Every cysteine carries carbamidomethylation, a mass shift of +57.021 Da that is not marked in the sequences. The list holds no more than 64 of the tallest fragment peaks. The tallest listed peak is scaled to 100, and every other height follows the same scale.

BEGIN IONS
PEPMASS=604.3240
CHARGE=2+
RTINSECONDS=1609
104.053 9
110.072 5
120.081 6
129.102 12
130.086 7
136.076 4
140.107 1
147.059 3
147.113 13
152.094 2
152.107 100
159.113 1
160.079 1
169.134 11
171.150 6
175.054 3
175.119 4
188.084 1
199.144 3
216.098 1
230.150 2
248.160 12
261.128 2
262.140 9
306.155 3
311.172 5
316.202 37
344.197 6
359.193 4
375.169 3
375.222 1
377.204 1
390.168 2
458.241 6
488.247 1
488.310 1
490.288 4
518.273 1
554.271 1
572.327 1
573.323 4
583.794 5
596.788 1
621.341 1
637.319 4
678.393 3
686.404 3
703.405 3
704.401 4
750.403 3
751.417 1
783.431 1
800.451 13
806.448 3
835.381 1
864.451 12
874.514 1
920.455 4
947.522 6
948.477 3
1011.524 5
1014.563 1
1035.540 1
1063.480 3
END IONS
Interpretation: K(cr)FNLM(ox)LETK
Reliability: confident
Competing matches: none found
Theoretical neutral mass: 1206.6318 Da; Share of listed intensity explained: 48%; Backbone bonds with an ion: 8 of 8; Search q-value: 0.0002; Measured neutral mass: 1206.633 Da; Order not fixed by the main ion series: none
Interpreted peaks:
y1	147.11
y2	248.16
y3	377.20
y4	490.29
y5	637.32
y6	750.40
y7	864.45
y8	1011.52
b2	344.20
b3	458.24
y1-H2O	129.10
y1-NH3	130.09
y2-H2O	230.15
y3-H2O	359.19
y5-CH4SO	573.32
y6-CH4SO	686.40
y7-CH4SO	800.45
y8-CH4SO	947.52
a1	169.13
a2	316.20
precursor-CH4SO++	572.33
int. NLM(ox)	375.17
int. M(ox)LE	390.17
Imm-M	104.05
Imm-F	120.08

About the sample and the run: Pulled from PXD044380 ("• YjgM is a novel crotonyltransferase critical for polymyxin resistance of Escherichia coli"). Taxonomy: Escherichia coli. Sample conditions: material: whole-cell protein; genotype: wild type; extract: crotonyl-lysine peptide enrichment. The protease here was trypsin. Instrument: Q Exactive, HCD.